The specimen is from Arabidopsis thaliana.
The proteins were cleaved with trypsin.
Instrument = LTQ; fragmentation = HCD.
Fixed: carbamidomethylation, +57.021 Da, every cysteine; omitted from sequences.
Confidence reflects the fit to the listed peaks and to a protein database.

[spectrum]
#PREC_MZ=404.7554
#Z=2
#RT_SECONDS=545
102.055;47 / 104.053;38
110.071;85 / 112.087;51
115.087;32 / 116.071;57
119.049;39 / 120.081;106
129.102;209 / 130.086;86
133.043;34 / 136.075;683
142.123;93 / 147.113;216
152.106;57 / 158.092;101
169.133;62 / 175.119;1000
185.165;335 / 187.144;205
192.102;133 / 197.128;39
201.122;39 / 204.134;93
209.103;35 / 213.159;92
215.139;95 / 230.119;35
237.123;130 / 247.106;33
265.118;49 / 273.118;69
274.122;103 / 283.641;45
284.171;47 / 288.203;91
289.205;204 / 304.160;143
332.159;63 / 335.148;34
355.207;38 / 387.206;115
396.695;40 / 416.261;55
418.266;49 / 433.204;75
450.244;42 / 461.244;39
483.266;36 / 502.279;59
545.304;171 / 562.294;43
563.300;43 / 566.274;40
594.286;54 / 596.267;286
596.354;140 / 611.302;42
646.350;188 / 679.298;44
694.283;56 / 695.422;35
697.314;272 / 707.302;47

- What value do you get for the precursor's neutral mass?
  The calculation (m/z − 1.00728) × 2 returns 807.496 Da.

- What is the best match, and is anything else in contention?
  LVLQAHK (90%) or IVLQAHK (10%)
The I/L forms fit the peaks equally well.

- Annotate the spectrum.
  Imm-H (110.071); y1-H2O (129.102); y1-NH3 (130.086); y1 (147.113); a2 (185.165); b2 (213.159); y2 (284.171); y3 (355.207); y4 (483.266); y5 (596.354); y6 (695.422)

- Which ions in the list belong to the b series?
  b2.